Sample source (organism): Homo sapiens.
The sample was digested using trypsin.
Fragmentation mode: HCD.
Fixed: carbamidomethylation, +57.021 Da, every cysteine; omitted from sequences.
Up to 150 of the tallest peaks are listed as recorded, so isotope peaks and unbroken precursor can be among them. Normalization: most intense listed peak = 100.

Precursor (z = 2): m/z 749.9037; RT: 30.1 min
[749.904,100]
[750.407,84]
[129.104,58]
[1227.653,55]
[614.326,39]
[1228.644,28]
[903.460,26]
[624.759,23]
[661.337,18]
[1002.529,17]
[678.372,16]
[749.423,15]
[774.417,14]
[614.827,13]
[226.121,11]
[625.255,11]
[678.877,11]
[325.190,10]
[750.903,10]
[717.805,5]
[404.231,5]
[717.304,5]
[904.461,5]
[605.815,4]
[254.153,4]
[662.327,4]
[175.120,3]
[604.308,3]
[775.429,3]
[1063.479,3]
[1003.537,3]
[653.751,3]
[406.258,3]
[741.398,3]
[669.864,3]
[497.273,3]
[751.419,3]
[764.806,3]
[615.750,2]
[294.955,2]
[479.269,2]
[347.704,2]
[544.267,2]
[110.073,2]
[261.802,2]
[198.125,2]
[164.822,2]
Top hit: [Acetyl]-TKPQVEIGAETGAR, probability 99%
PTMs: acetylation on the N-terminus
Molecular formula: C63H107N19O23
Precursor mass error: +9.4 ppm
Intensity explained: 72%
Observed mass: 1497.793 Da
Residues the ladder does not order: P3-Q4, A9-E10, T11-A13
Annotation: 175.120 = y1, 404.231 = y4, 604.308 = y6, 661.337 = y7, 774.417 = y8, 903.460 = y9, 1002.529 = y10, 1227.653 = y12, 614.326 = y12²⁺, 678.372 = y13²⁺, 497.273 = b4, 605.815 = y12-NH3²⁺, 669.864 = y13-NH3²⁺, 254.153 = b2-H2O, 479.269 = b4-H2O, 741.398 = parent-NH3²⁺, 749.904 = parent²⁺, 198.125 = internal PQ-CO, 226.121 = internal PQ, 325.190 = internal PQV, 614.827 = y12²⁺ isotope, 678.877 = y13²⁺ isotope, 750.407 = parent²⁺ isotope, 750.903 = parent²⁺ 2nd isotope, 904.461 = y9 isotope, 1003.537 = y10 isotope